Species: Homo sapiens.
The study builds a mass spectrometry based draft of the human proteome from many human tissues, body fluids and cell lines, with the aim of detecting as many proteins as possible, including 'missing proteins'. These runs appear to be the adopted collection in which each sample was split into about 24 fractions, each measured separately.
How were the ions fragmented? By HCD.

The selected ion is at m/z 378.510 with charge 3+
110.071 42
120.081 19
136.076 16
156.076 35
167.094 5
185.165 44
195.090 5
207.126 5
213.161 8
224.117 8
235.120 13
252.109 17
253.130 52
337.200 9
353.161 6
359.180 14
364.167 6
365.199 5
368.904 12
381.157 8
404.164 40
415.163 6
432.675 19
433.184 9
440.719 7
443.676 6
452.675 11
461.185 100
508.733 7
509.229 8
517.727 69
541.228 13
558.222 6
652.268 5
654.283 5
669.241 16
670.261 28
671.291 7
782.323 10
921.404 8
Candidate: VLGGHEC[Carbamidomethyl]QPH, secure
Share of listed intensity explained: 67%; Backbone bonds with an ion: 7 of 9; Organism: Homo sapiens
Peak labels:
110.071 → imm H
156.076 → y1
185.165 → a2
213.161 → b2
235.120 → y2-H2O
252.109 → GGH internal
253.130 → y2
404.164 → y6(2+)
432.675 → y7(2+)
452.675 → y8-NH3(2+)
461.185 → y8(2+)
517.727 → y9(2+)
670.261 → y5